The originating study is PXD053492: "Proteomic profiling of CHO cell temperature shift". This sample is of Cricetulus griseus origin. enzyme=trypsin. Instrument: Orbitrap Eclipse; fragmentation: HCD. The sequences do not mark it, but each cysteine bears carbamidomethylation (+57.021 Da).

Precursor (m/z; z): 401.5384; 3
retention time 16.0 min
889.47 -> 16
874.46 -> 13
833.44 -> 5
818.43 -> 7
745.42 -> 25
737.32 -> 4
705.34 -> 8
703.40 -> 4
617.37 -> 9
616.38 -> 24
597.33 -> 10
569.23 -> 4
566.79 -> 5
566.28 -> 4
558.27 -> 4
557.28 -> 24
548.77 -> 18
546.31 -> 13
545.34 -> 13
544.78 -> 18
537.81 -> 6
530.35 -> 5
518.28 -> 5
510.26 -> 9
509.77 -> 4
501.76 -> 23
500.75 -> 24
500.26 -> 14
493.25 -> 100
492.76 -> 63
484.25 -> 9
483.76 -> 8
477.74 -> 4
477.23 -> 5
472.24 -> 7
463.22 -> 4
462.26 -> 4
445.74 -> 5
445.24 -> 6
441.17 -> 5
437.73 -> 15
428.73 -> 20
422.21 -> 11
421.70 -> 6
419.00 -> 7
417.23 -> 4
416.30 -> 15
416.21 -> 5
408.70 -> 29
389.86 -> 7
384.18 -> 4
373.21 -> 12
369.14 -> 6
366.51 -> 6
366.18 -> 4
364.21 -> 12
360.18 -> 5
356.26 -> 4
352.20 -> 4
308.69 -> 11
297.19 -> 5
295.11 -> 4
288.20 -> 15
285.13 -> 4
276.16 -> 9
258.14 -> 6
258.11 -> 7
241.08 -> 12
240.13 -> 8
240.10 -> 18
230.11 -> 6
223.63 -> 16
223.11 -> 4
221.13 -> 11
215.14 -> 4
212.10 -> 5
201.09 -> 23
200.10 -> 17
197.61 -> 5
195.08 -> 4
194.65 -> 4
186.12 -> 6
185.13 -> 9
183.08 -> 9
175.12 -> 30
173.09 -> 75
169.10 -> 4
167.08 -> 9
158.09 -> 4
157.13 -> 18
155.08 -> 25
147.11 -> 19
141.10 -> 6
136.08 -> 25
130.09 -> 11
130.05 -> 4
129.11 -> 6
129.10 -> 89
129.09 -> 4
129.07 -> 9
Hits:
1. AEQEEAEKLR (very strong, 99%)
PTMs: none | Molecular formula: C49H83N15O20 | Error: -0.4 ppm | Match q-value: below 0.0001
Peak labels:
y(8)-NH3++	493.25
a(2)+	173.09
y(8)-H2O++	492.76
y(1)+	175.12
y(6)+	745.42
y(5)+	616.38
y(9)-H2O++	557.28
b(2)+	201.09
y(8)++	501.76
y(7)-H2O++	428.73
internal-EQ-H2O	240.10
y(2)+	288.20
y(7)++	437.73
y(3)+	416.30
y(7)+	874.46
y(4)+	545.34
y(6)-H2O++	364.21
y(6)++	373.21
y(5)++	308.69
b(2)-H2O+	183.08
internal-EK-H2O	240.13
internal-EQ	258.11
imm. R	129.11
internal-EK	258.14
internal-EQ-CO	230.11
y(1)-NH3+	158.09
y(9)++	566.28